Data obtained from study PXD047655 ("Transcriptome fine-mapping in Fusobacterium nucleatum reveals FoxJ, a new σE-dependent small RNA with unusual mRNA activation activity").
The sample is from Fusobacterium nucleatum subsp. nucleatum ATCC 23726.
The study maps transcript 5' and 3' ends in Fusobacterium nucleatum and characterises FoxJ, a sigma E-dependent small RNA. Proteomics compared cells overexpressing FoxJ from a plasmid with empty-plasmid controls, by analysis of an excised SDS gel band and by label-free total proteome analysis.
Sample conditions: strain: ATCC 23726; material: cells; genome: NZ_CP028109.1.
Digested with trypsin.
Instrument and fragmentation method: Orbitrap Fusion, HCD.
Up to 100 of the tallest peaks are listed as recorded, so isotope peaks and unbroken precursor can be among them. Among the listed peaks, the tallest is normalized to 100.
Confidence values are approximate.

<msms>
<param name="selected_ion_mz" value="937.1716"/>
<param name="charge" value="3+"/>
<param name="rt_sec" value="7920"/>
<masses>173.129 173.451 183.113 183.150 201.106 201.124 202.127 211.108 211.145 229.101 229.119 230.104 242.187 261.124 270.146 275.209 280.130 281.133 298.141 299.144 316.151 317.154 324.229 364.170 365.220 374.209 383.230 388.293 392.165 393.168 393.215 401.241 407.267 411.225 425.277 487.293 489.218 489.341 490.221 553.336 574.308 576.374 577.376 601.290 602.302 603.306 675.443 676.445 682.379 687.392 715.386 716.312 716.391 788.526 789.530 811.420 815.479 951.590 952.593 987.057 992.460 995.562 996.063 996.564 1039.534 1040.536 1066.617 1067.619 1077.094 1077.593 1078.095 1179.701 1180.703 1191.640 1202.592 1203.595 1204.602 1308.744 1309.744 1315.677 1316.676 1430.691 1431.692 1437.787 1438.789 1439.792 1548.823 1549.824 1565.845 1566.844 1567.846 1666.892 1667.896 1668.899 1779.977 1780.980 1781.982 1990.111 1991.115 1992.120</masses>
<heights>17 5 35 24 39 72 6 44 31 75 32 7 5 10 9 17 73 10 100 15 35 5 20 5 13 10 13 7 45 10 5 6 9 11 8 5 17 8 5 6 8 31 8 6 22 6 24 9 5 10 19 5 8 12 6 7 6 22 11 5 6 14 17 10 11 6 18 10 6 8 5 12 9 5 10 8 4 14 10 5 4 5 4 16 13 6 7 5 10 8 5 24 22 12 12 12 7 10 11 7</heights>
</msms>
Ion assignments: y2 (275.21), y3 (388.29), y4 (489.34), y5 (576.37), y6 (675.44), y7 (788.53), y8 (951.59), y9 (1066.62), y10 (1179.70), y11 (1308.74), y12 (1437.79), y13 (1565.85), y14 (1666.89), y15 (1779.98), y17 (1990.11), y17++ (995.56), y18++ (1077.09), b2 (229.12), b3 (316.15), y13-NH3 (1548.82), y17-NH3++ (987.06), b2-H2O (211.11), b3-H2O (298.14), b4-H2O (411.23), a2 (201.12), int(IP-CO) (183.15), int(PM-CO) (201.11), int(IP) (211.15), int(PM) (229.10), int(IK) (242.19), int(YP) (261.12), int(PIL) (324.23), int(YPI) (374.21), int(PMY) (392.17), int(IVST) (401.24), int(PILT) (425.28), int(YPIL) (487.29), int(PMYP) (489.22), int(PILTQ) (553.34), int(PMYPI) (602.30), int(PILTQE) (682.38), int(PMYPIL) (715.39), a2 13C (202.13), int(PM) 13C (230.10), b3-H2O 13C (299.14), b3 13C (317.15), int(PMY) 13C (393.17), int(PMYP) 13C (490.22), y5 13C (577.38), int(PMYPI) 13C (603.31), y6 13C (676.45), int(PMYPIL) 13C (716.39), y7 13C (789.53), y8 13C (952.59), y17++ 13C (996.06), y17++ 13C2 (996.56), y9 13C (1067.62), y18++ 13C (1077.59), y18++ 13C2 (1078.10), y10 13C (1180.70), y11 13C (1309.74), y12 13C (1438.79), y12 13C2 (1439.79), y13-NH3 13C (1549.82), y13 13C (1566.84), y13 13C2 (1567.85), y14 13C (1667.90), y14 13C2 (1668.90), y15 13C (1780.98), y15 13C2 (1781.98), y17 13C (1991.12), y17 13C2 (1992.12)
Call: EVSIPMYPILTQEELDYIVSTIKK (0.99)
PTMs: none
Formula: C129H209N27O40S
Monoisotopic mass: 2808.4871 Da
Error: +2.1 ppm
Matched intensity: 79%
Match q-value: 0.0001
Source protein: UDP-4-keto-6-deoxy-N-acetylglucosamine 4-aminotransferase (pseC, D5RFF7)
Measured neutral mass: 2808.493 Da